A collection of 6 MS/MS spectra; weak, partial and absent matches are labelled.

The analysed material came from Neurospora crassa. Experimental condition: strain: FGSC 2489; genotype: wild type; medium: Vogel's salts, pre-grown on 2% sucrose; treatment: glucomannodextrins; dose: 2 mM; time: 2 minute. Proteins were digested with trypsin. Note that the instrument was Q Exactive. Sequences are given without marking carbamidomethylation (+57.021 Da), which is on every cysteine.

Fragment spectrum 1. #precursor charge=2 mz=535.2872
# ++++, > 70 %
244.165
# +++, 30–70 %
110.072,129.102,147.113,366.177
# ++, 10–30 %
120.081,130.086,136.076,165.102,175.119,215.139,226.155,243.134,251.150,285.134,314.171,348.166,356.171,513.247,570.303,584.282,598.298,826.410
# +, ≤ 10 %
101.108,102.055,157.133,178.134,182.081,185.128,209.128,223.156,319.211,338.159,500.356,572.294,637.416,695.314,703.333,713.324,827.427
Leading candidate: LEAFHLDPK
ID confidence: confident
From protein: Serine hydroxymethyltransferase, cytosolic (for, P34898)
Precursor neutral mass: 1068.560 Da
Explained peaks: K immonium at 101.11; E immonium at 102.06; H immonium at 110.07; F immonium at 120.08; y(1)-H2O at 129.10; y(1)-NH3 at 130.09; y(1) at 147.11; a(2) at 215.14; internal HL-CO at 223.16; y(2)-H2O at 226.16; b(2) at 243.13; y(2) at 244.17; internal HL at 251.15; internal FH at 285.13; b(3) at 314.17; internal AFH at 356.17; internal HLD at 366.18; internal FHLD at 513.25; a(5) at 570.30; b(5) at 598.30; b(7) at 826.41

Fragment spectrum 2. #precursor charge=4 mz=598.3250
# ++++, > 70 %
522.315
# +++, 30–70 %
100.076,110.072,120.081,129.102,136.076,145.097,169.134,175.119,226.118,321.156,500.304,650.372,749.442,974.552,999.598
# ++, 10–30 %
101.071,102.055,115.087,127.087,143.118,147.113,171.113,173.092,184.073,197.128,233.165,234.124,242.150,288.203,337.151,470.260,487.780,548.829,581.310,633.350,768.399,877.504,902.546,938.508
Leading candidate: ATNFLFHTLLQEPQVQPHLR picked at isotope +1
ID confidence: leaning
Next best: ATN(+0.98)FLFHTLLQEPQVQPHLR (doubtful)
From protein: Nuclear pore complex subunit Nup192 (NCU00273, Q7RZU0)
Precursor neutral mass: 2389.271 Da (M+1 peak)
Explained peaks (top candidate): Q immonium at 101.07; E immonium at 102.06; H immonium at 110.07; F immonium at 120.08; a(2) at 145.10; b(2) at 173.09; y(1) at 175.12; internal PQ at 226.12; internal LQ at 242.15; y(2) at 288.20; y(8)^2 at 487.78; y(4) at 522.32; y(5)-NH3 at 633.35; y(5) at 650.37; y(6) at 749.44; y(7) at 877.50; y(8) at 974.55

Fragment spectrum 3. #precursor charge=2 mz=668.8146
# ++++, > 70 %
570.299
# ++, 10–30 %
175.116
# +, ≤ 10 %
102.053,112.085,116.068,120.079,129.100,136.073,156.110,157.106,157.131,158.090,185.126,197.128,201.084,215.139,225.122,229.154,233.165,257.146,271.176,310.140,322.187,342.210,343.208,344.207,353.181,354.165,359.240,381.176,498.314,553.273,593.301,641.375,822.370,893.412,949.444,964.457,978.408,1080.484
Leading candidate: ELEAANSYDPAR picked at isotope +1
ID confidence: fairly confident
From protein: Pre-rRNA processing protein Esf1 (NCU04485, Q7RYC2)
Precursor neutral mass: 1335.615 Da (M+1 peak)
Explained peaks: a(1) at 102.05; R-NH3 immonium at 112.09; Y immonium at 136.07; y(1)-NH3 at 158.09; y(1) at 175.12; a(2) at 215.14; b(2)-H2O at 225.12; y(3) at 343.21; b(3)-H2O at 354.17; y(7) at 822.37; y(8) at 893.41; y(9) at 964.46

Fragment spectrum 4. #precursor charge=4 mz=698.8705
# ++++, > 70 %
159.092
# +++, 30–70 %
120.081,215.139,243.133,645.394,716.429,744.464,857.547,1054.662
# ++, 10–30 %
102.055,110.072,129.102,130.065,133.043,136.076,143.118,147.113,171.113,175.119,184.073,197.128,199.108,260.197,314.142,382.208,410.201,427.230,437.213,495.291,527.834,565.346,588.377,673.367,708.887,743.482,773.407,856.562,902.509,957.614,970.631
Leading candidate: AVEHPMAKPTAVLAEICAWAGTGAVLK picked at isotope +1
ID confidence: fairly confident
From protein: 26S proteasome regulatory subunit rpn-1 (rpn-1, Q7S8R8)
Precursor neutral mass: 2791.453 Da (M+1 peak)
Explained peaks: E immonium at 102.06; H immonium at 110.07; y(1)-H2O at 129.10; C(cam) immonium at 133.04; a(2) at 143.12; y(1) at 147.11; W immonium at 159.09; b(2) at 171.11; y(2) at 260.20; b(4) at 437.21; y(6) at 588.38; y(7) at 645.39; b(13)^2 at 673.37; b(14)^2 at 708.89; y(8) at 716.43; b(15)^2 at 773.41; y(9) at 902.51

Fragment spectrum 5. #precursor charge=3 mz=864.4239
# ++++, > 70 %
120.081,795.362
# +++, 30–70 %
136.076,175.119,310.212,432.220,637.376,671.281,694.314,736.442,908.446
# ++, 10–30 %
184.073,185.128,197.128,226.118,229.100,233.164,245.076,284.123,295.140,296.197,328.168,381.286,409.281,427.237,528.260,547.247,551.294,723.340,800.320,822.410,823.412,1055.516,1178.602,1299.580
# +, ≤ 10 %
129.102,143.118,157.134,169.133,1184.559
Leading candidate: VPVLPMVPAGCGLDEFITFDQER picked at isotope +1
ID confidence: confident
From protein: Acetolactate synthase (NCU07982, V5INN6)
Precursor neutral mass: 2590.250 Da (M+1 peak)
Explained peaks: F immonium at 120.08; a(2) at 169.13; y(1) at 175.12; b(2) at 197.13; internal PAG at 226.12; internal PM at 229.10; internal DE at 245.08; b(3) at 296.20; internal PVL at 310.21; internal PMV at 328.17; a(4) at 381.29; b(4) at 409.28; y(3) at 432.22; y(8)^2 at 528.26; y(4) at 547.25; b(6) at 637.38; y(5) at 694.31; b(7) at 736.44; y(6) at 795.36; y(7) at 908.45; y(8) at 1055.52; b(12) at 1178.60; y(9) at 1184.56; y(10) at 1299.58

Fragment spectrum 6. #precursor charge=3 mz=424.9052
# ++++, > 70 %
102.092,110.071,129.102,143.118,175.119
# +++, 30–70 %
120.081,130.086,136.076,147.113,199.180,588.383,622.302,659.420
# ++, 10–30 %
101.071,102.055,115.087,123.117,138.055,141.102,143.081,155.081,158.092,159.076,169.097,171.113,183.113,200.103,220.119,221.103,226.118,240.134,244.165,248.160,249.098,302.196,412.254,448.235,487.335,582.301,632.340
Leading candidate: GLNERDTAIKR
ID confidence: leaning
Precursor neutral mass: 1271.694 Da
Explained peaks: E immonium at 102.06; a(2) at 143.12; y(1)-NH3 at 158.09; b(2) at 171.11; y(1) at 175.12; y(4) at 487.34; y(5) at 588.38